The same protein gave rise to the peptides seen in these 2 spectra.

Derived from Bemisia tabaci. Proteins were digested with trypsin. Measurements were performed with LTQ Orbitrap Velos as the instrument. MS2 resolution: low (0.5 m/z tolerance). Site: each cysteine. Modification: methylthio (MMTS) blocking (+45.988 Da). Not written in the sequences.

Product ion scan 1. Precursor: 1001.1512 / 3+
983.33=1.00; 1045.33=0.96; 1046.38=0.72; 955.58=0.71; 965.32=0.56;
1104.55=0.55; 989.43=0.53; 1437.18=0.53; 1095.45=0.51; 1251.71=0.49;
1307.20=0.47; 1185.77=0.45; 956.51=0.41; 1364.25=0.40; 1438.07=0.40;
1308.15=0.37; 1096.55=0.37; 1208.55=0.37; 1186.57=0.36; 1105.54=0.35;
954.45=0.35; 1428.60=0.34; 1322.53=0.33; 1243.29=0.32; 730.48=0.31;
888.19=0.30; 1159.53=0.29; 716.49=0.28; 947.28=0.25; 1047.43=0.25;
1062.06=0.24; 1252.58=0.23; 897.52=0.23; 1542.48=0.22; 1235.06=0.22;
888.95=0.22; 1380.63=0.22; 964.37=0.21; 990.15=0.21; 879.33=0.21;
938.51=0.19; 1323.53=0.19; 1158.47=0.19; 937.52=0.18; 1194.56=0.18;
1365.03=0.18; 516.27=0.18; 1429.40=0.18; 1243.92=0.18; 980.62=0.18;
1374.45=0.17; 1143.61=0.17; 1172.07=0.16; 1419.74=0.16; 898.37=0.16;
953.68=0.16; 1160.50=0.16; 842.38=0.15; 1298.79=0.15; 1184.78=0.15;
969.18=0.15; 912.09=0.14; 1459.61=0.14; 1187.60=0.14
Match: KNEQMYGIQSTFDHNLSEYTVQLQK
Probability: 0.99
Could also be: -
Fragment matches: 955.58 -> y16++; 1104.55 -> y19++; 1437.18 -> y24++; 1095.45 -> y9; 1251.71 -> y21++; 1364.25 -> b23++; 1096.55 -> y9 iso1; 1208.55 -> y10; 1428.60 -> b24++; 1322.53 -> y11; 730.48 -> y12++; 716.49 -> y6; 1062.06 -> b18++; 897.52 -> b15++; 1542.48 -> b13; 1380.63 -> y23++; 964.37 -> b8; 879.33 -> y7; 1323.53 -> y11 iso1; 516.27 -> y4; 1243.92 -> b21++; 1143.61 -> b19++; 953.68 -> b16++; 912.09 -> y15++; 1459.61 -> y12

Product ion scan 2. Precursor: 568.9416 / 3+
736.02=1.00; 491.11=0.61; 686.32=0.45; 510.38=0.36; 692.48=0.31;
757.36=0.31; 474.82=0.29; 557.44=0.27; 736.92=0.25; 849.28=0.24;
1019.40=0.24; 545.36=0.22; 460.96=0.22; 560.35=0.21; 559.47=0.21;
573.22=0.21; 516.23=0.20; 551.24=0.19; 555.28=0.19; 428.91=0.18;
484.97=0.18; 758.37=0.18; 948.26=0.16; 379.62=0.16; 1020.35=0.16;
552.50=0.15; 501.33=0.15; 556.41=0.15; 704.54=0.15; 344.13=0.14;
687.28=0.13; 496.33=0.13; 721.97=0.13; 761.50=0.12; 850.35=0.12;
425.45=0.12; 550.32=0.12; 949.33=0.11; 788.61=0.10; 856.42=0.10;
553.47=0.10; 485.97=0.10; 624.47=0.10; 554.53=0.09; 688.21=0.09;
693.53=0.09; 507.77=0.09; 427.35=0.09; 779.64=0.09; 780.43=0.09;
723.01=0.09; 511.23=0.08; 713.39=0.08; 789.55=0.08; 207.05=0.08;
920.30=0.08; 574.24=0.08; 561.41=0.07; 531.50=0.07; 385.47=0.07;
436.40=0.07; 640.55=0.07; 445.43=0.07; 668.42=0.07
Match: AYSHNFEVALGMTHK
Probability: 0.99
Could also be: -
Fragment matches: 736.02 -> y13++; 491.11 -> y13+++; 686.32 -> y6; 510.38 -> b9++; 692.48 -> y12++; 757.36 -> y7; 474.82 -> b8++; 849.28 -> b7; 1019.40 -> b9; 573.22 -> y5 or b5; 516.23 -> y4; 555.28 -> b5-H2O or y5-H2O; 428.91 -> y8++; 758.37 -> y7 iso1; 379.62 -> y7++; 1020.35 -> b9 iso1; 501.33 -> b9-H2O++; 687.28 -> y6 iso1; 850.35 -> b7 iso1; 425.45 -> b7++; 856.42 -> y8; 207.05 -> a2; 668.42 -> y6-H2O

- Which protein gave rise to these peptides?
  LsmAD domain-containing protein (BEMITA_LOCUS7116, A0A9P0CEA7).

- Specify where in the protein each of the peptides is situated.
  AYSHNFEVALGMTHK (64-78), KNEQMYGIQSTFDHNLSEYTVQLQK (172-196).

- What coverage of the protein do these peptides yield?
  Out of 1062 residues, 40; that is 4%.